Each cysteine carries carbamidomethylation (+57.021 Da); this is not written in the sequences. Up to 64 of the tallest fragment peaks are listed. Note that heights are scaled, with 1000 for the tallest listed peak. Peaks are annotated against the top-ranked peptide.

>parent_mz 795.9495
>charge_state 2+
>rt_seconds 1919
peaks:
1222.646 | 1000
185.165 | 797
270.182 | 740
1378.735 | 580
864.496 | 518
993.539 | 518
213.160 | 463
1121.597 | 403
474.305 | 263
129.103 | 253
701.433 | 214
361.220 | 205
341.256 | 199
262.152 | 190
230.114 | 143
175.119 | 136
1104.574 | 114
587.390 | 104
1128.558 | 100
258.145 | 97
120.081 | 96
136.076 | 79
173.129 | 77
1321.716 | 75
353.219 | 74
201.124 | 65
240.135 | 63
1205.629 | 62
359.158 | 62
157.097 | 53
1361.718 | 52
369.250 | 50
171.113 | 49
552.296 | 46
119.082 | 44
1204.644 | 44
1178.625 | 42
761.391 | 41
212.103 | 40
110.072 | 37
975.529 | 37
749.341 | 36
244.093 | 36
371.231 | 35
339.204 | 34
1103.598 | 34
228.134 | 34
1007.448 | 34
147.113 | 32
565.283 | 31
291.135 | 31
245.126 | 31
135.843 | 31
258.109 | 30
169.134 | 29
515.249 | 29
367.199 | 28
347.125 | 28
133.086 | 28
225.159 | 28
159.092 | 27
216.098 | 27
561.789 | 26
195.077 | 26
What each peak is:
175.119 → y1 +R
262.152 → y2 +S
361.220 → y3 +V
474.305 → y4 +I
587.390 → y5 +I
701.433 → y6 +N
864.496 → y7 +Y
993.539 → y8 +E
1121.597 → y9 +Q
1222.646 → y10 +T
1321.716 → y11 +V
1378.735 → y12 +G
213.160 → b2 +VI
270.182 → b3 +G
369.250 → b4 +V
245.126 → y2-NH3
975.529 → y8-H2O
1104.574 → y9-NH3
552.296 → y9-H2O^2
1204.644 → y10-H2O
1205.629 → y10-NH3
1361.718 → y12-NH3
185.165 → a2
341.256 → a4
129.103 → internal-GV-CO
157.097 → internal-GV
171.113 → internal-IG
173.129 → internal-VT-CO
201.124 → internal-VT
212.103 → internal-TQ-H2O
228.134 → internal-NI
230.114 → internal-TQ
240.135 → internal-GVT-H2O
258.109 → internal-QE
258.145 → internal-GVT
359.158 → internal-TQE
371.231 → internal-IGVT
136.076 → imm. Y
Top hit: VIGVTQEYNIIVSR, probability 99%
Modified residues: none; Calculated monoisotopic mass: 1589.8777 Da; Explained intensity: 89%; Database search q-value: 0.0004; Neutral mass: 1589.884 Da

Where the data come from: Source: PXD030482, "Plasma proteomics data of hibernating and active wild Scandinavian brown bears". Taxon: Ursus arctos arctos. Recorded for this sample: material: blood plasma (EDTA); extract: 50K MWCO filter permeate. Proteolytic enzyme: trypsin. Measured on Q Exactive HF (HCD).